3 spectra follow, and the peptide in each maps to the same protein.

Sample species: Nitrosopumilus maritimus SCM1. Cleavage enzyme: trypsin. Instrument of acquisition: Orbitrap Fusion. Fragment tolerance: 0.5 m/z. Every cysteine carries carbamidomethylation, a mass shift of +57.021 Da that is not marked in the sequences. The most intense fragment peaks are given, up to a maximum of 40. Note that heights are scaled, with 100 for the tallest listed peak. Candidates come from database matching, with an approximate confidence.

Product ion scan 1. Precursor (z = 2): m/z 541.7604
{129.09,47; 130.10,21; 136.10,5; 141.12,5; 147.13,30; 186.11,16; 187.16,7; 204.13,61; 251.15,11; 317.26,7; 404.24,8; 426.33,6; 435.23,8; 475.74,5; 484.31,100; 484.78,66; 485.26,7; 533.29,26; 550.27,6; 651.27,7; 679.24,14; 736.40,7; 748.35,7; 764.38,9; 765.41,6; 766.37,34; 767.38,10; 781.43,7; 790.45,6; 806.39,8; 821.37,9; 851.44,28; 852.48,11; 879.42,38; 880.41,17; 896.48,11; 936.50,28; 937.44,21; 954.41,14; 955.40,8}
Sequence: DYRDESLGK 99%
Labelled peaks:
m/z 484.31: y8^2
m/z 204.13: y2
m/z 129.09: y1-H2O
m/z 879.42: b7
m/z 766.37: b6
m/z 147.13: y1
m/z 851.44: a7
m/z 936.50: b8
m/z 533.29: y5
m/z 937.44: b8 isotope
m/z 880.41: b7 isotope
m/z 186.11: y2-H2O
m/z 679.24: b5
m/z 251.15: a2
m/z 767.38: b6 isotope
m/z 435.23: b3
m/z 404.24: y4
m/z 317.26: y3
m/z 748.35: b6-H2O
m/z 651.27: a5
m/z 550.27: b4
m/z 136.10: Imm-Y

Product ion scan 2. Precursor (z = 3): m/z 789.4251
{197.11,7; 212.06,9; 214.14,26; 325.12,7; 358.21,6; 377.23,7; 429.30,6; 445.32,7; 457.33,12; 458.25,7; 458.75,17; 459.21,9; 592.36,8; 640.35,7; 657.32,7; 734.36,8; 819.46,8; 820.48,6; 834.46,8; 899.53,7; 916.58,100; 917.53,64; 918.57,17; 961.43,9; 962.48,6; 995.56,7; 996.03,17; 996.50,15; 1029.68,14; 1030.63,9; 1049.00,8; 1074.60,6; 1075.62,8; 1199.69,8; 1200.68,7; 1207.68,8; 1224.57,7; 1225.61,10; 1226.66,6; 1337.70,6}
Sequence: VNYPPYVNGYGLLPNLFNAIK 99%
Labelled peaks:
m/z 916.58: y8
m/z 917.53: y8 isotope
m/z 214.14: b2
m/z 458.75: y8^2
m/z 996.03: y18^2
m/z 1029.68: y9
m/z 1030.63: y9 isotope
m/z 961.43: b17^2
m/z 734.36: b6
m/z 1199.69: y11
m/z 592.36: y5
m/z 819.46: y7
m/z 445.32: y4
m/z 1224.57: b11
m/z 197.11: b2-NH3
m/z 377.23: b3
m/z 899.53: y8-NH3
m/z 1200.68: y11 isotope
m/z 1337.70: b12

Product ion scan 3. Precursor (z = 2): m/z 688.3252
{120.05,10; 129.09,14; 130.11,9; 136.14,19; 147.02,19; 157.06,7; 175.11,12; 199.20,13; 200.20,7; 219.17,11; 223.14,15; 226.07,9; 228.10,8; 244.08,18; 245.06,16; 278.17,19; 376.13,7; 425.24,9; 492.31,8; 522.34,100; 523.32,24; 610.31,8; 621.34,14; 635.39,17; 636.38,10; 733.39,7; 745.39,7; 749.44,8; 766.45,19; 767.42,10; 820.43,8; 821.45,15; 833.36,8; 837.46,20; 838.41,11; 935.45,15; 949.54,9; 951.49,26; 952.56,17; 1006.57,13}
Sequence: SSSYNAMIPFMK 99%
Labelled peaks:
m/z 522.34: y4
m/z 951.49: y8 or b9
m/z 523.32: y4 isotope
m/z 837.46: y7
m/z 766.45: y6
m/z 278.17: y2
m/z 136.14: Imm-Y
m/z 147.02: a2 or y1
m/z 244.08: b3-H2O
m/z 635.39: y5
m/z 129.09: y1-H2O
m/z 175.11: b2
m/z 838.41: y7 isotope
m/z 120.05: Imm-F
m/z 767.42: y6 isotope
m/z 425.24: b4 or y3
m/z 749.44: y6-NH3
m/z 820.43: y7-NH3
m/z 610.31: b6
m/z 157.06: b2-H2O

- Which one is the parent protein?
  DUF5343 domain-containing protein (Nmar_0614, A9A381).

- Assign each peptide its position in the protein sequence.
  VNYPPYVNGYGLLPNLFNAIK (2-22), SSSYNAMIPFMK (43-54), DYRDESLGK (71-79).

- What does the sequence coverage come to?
  Sequence coverage: 42/203 residues, 21%.